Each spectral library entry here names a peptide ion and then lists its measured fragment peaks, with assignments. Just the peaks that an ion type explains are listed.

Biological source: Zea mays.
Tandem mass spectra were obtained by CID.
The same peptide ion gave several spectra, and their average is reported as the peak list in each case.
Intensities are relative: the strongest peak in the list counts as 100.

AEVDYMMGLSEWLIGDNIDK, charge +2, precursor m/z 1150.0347
262.137	7	y2
410.130	8	internal DYM
489.260	14	y4
578.238	25	b5
604.281	12	y5
605.293	8	y5 iso1
661.308	100	y6
709.273	14	b6
774.382	30	y7
812.310	11	a7
840.314	31	b7
887.480	18	y8
888.472	13	y8 iso1
897.351	13	b8
934.424	11	y16-NH3 2+
1010.414	30	b9
1073.549	12	y9
1097.448	10	b10
1141.018	19	precursor-H2O 2+
1208.480	9	b11-H2O
1226.512	3	b11
1289.628	17	y11
1290.615	13	y11 iso1
1402.719	8	y12
1403.704	5	y12 iso1
1412.582	9	b12
1459.723	20	y13
1590.778	7	y14
1591.787	8	y14 iso1
Estimated confidence: 99%

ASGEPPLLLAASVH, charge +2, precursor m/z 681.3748
198.087	6	b3-H2O
317.138	11	a4
345.138	5	b4
413.209	7	y4
442.192	3	b5
484.250	6	y5
509.299	100	y10 2+
597.328	6	y6
602.335	4	y12 2+
672.356	3	precursor-H2O 2+
710.414	10	y7
765.402	7	b8
823.495	6	y8
878.496	4	b9
920.540	22	y9
999.593	6	y10-H2O
1017.595	48	y10
1020.583	4	b11
Estimated confidence: 99%

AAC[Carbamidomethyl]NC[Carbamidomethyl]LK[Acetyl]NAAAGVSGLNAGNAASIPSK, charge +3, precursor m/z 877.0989
271.138	27	internal AAAG
303.103	30	b3
331.190	88	y3
444.275	22	y4
487.702	24	b8 2+
523.226	46	b9 2+
550.231	43	b10-NH3 2+
558.748	44	b10 2+
559.243	48	b10 2+ iso1
577.174	26	b5
594.251	41	b11 2+
690.263	37	b6
707.300	48	b14-NH3 2+
819.921	23	y19-NH3 2+
843.334	33	b7-NH3
844.436	93	y9
845.442	100	y9 iso1
860.362	26	b7
915.476	24	y10
978.959	36	b20 2+
1028.413	32	b9-NH3
1029.522	66	y11
1116.477	29	b10
1199.618	49	y13
1286.659	30	y14
1287.654	36	y14 iso1
1343.585	37	b13
Estimated confidence: 98%